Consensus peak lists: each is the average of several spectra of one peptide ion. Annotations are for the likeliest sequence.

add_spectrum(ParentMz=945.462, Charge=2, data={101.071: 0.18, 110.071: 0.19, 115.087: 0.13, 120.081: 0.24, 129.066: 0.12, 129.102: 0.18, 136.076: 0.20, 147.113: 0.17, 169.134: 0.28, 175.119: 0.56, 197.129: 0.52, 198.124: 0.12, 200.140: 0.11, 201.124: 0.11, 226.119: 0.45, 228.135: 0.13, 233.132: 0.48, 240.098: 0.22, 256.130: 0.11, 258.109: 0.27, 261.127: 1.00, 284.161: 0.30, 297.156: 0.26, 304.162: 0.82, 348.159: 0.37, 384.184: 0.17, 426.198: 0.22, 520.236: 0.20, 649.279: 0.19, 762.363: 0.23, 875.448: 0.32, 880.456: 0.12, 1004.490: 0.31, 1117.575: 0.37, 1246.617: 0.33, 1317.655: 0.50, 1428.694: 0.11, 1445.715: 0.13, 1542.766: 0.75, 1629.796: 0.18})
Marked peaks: 175.12: y1; 304.16: y2; 520.24: y4; 649.28: y5; 762.36: y6; 875.45: y7; 1004.49: y8; 1117.58: y9; 1246.62: y10; 1317.66: y11; 1445.72: y12; 1542.77: y13; 1629.80: y14; 261.13: b2; 348.16: b3; 1428.69: y12-NH3; 197.13: b2-CH4SO; 284.16: b3-CH4SO; 233.13: a2; 198.12: internal PQ-CO; 201.12: internal LS; 226.12: internal PQ; 297.16: internal PQA; 384.18: internal SPQA; 426.20: internal PQAE; 101.07: immonium Q
Top candidate: M[Oxidation]LSPQAELELLETDER
Probability correct: 0.99
Formula: C79H132N20O31S
Calculated mass: 1888.9088 Da
Share of listed intensity explained: 79%
Order not fixed by the main ion series: M1-L2, T13-D14

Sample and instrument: Species sampled: Escherichia coli. Note that fragmentation was by HCD.